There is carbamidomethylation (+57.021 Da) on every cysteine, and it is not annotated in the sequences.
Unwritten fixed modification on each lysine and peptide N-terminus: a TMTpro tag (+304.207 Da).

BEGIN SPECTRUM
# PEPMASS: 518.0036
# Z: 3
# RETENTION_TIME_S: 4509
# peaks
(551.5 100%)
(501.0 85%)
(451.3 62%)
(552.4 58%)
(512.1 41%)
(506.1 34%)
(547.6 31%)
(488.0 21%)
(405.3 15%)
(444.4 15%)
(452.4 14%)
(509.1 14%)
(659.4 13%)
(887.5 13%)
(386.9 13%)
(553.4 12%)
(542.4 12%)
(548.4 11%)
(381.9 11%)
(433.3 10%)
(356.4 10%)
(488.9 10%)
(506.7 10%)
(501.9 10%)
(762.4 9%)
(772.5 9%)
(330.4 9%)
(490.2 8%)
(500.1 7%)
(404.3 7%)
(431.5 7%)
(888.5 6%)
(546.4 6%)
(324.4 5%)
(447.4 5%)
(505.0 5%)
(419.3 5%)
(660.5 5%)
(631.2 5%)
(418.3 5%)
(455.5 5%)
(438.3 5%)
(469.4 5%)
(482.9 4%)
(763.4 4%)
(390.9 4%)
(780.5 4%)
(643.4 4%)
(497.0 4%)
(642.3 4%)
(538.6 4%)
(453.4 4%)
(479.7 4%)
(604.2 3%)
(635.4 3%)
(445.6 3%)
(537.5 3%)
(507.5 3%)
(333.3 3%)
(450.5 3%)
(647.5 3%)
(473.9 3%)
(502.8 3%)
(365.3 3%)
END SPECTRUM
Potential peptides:
- QILIDLTK (99%)
Mods: only the fixed ones
Monoisotopic mass: 1550.9893 Da
Precursor mass error: -0.2 ppm
Explained intensity: 65%
Cleavages seen: 7 of 7
From protein: Hexokinase HKDC1 (HKDC1, Q2TB90)
Residues: 755-762
Species: Homo sapiens
Residues whose order the peaks leave open: none
Peak assignments:
| m/z | ion |
|---|---|
| 330.4 | b3²⁺ |
| 381.9 | y4-H2O²⁺ |
| 386.9 | b4²⁺ |
| 390.9 | y4²⁺ |
| 405.3 | a1 |
| 433.3 | b1 |
| 444.4 | b5²⁺ |
| 447.4 | y5²⁺ |
| 451.3 | y1 |
| 452.4 | y1 iso1 |
| 501.0 | b6²⁺ |
| 512.1 | prec-H2O³⁺ |
| 542.4 | b7-H2O²⁺ |
| 546.4 | b2 |
| 551.5 | b7²⁺ |
| 552.4 | y2 |
| 553.4 | y2 iso1 |
| 647.5 | y3-H2O |
| 659.4 | b3 |
| 660.5 | b3 iso1 |
| 762.4 | y4-H2O |
| 772.5 | b4 |
| 780.5 | y4 |
| 887.5 | b5 |
| 888.5 | b5 iso1 |

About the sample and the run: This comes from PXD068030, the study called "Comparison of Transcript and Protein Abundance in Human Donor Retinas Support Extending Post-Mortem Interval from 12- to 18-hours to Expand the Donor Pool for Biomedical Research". Taxonomy: Homo sapiens. Experimental condition: material: retina (macular punch inferior to fovea); mixed in multiplex: post-mortem interval 12 h and 18 h, 7 donors; fraction: high pH fraction 32% acetonitrile. Proteolytic enzyme: trypsin. Mass spectrometer: Orbitrap Eclipse. Fragmentation method: CID. Fragment masses are of low resolution, good to about 0.5 m/z.